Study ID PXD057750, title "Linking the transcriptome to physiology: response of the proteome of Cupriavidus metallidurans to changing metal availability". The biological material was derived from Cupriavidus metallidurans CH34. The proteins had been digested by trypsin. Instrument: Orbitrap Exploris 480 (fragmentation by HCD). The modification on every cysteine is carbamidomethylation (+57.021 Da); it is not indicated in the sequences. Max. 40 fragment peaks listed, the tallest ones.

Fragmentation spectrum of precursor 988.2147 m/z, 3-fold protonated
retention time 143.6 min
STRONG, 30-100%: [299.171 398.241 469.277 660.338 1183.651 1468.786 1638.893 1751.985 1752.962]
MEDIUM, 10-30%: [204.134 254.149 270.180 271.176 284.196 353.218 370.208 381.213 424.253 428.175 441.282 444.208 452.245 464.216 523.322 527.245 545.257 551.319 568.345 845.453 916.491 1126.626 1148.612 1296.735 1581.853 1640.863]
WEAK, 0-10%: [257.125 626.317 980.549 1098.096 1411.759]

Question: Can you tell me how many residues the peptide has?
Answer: Residue count: 31.

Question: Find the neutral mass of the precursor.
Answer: 2961.622 Da; that is (m/z − 1.00728) times 3.

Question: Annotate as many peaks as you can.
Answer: 204.13 (y2+ +GK), 464.22 (y4+ +ME), 660.34 (y6+ +PV), 845.45 (y8+ +GK), 916.49 (y9+ +A), 1126.63 (y11+ +PL), 1183.65 (y12+ +G), 1296.74 (y13+ +I), 1411.76 (y14+ +D), 1468.79 (y15+ +G), 1581.85 (y16+ +L), 1638.89 (y17+ +G), 1751.99 (y18+ +L), 1098.10 (y23++), 1148.61 (y24++ +T), 299.17 (b3+ +ANL), 398.24 (b4+ +V), 469.28 (b5+ +A), 568.35 (b6+ +V), 381.21 (b4-NH3+), 452.25 (b5-NH3+), 551.32 (b6-NH3+), 271.18 (a3+), 441.28 (a5+), 270.18 (int. VAV), 284.20 (int. LVA)

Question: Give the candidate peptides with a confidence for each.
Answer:
1. ANLVAVVTN(+0.98)GTAVLGLGDIGPLAGKPVMEGK, 90%

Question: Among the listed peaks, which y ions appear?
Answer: y2, y4, y6, y8, y9, y11, y12, y13, y14, y15, y16, y17, y18, y23 and y24.